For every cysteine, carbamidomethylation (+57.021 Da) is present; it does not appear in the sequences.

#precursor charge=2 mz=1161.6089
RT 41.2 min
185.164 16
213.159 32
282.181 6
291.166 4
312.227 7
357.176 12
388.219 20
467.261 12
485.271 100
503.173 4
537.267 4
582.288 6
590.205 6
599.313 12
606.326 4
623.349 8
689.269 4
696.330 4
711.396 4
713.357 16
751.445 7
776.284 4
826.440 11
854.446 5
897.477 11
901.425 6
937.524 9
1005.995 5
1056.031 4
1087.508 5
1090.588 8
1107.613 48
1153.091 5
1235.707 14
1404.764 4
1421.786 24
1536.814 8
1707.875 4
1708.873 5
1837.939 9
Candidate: VLVSTDGNN(+0.98)WKPLAINNPPSGK (confident, 99%)
PTMs: deamidation on N9; Chemical formula: C103H164N28O33; Error: +0.7 ppm; Bonds covered: 14 of 21; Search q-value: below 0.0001; Observed mass: 2321.203 Da
Fragment assignments:
485.271 y5
1107.613 y11
213.159 b2
1421.786 y13
388.219 y4
713.357 y7
185.164 a2
1235.707 y12
599.313 y6
467.261 y5-H2O
897.477 y9
826.440 y8
1837.939 b17
1090.588 y11-NH3
623.349 int(PLAINN)
1536.814 y14
312.227 b3
901.425 b9
582.288 y6-NH3
282.181 int(PLA)
1087.508 b10
1005.995 y19(2+)
1153.091 p-NH3(2+)
1708.873 y16 isotope
854.446 y16(2+)
1707.875 y16
1404.764 y13-NH3
291.166 y3
696.330 y7-NH3
711.396 y13(2+)

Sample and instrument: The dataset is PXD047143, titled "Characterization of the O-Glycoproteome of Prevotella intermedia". The sample material stems from Prevotella intermedia ATCC 25611 = DSM 20706. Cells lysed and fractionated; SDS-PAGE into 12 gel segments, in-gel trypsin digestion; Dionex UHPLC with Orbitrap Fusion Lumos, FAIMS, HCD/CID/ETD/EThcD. Recorded for this sample: strain: ATCC 25611. The peptides result from digestion with trypsin. Tandem mass spectra were obtained on Orbitrap Fusion Lumos.